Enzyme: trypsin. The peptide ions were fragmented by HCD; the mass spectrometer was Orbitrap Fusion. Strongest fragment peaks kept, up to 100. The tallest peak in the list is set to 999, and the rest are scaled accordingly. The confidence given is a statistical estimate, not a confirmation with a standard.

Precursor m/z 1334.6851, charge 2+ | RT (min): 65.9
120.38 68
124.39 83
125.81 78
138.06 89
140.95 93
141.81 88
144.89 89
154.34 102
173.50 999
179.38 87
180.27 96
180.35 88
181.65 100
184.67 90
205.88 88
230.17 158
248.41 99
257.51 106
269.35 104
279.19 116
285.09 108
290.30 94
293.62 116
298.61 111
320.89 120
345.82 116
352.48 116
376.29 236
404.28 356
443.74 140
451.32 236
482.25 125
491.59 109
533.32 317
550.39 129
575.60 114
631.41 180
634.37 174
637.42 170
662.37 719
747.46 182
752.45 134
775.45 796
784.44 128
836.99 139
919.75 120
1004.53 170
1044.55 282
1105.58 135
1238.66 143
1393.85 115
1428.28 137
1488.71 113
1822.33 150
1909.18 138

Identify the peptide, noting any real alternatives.
(+304.21)-VEELPGDSGVEFTHDDSVK(+304.21), very strong, 99%

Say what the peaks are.
451.32 (y1); 550.39 (y2); 637.42 (y3); 752.45 (y4); 1004.53 (y6); 1105.58 (y7); 404.28 (b1); 533.32 (b2); 662.37 (b3); 775.45 (b4); 1044.55 (b7); 376.29 (a1); 634.37 (a3); 747.46 (a4)

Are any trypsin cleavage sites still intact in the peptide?
No missed sites.

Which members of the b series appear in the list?
b1, b2, b3, b4 and b7.

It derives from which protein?
F-box protein 2 (Fbxo2, A0A8I6A9Y7), residues 248 to 266.